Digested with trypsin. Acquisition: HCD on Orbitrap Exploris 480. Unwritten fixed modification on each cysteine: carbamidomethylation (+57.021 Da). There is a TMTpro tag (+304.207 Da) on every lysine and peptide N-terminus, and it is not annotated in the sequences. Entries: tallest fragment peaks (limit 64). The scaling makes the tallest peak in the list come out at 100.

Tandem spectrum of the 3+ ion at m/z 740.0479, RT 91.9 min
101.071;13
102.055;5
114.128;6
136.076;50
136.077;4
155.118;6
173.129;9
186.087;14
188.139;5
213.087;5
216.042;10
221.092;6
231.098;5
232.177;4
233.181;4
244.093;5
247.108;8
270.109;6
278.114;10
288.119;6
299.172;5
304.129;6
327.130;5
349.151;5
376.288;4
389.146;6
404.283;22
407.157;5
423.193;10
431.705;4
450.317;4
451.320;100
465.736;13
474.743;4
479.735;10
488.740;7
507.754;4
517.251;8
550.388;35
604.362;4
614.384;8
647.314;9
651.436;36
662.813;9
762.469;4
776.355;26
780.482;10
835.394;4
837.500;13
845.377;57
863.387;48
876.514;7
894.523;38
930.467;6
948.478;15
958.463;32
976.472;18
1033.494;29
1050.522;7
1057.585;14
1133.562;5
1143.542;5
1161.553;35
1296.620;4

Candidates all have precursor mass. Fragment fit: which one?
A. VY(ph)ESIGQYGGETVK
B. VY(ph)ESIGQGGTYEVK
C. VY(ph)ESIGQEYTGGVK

Answer: A

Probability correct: 0.99
Fragment assignments: 101.07 is Imm-Q; 102.06 is Imm-E; 136.08 is Imm-Y; 186.09 is GQ internal; 213.09 is ET-H2O internal; 216.04 is Imm-Y(ph); 221.09 is YG internal; 231.10 is ET internal; 244.09 is GGE internal; 270.11 is GET-H2O internal; 278.11 is YGG internal; 288.12 is GET internal; 299.17 is IGQ internal; 349.15 is GQY internal; 376.29 is a1; 404.28 is b1; 407.16 is YGGE internal; 451.32 is y1; 550.39 is y2; 647.31 is b2; 651.44 is y3; 762.47 is y4-H2O; 776.36 is b3; 780.48 is y4; 835.39 is a4; 837.50 is y5; 845.38 is b4-H2O; 863.39 is b4; 876.51 is y6-H2O; 894.52 is y6; 948.48 is a5; 958.46 is b5-H2O; 976.47 is b5; 1033.49 is b6; 1057.59 is y7; 1133.56 is a7; 1143.54 is b7-H2O; 1161.55 is b7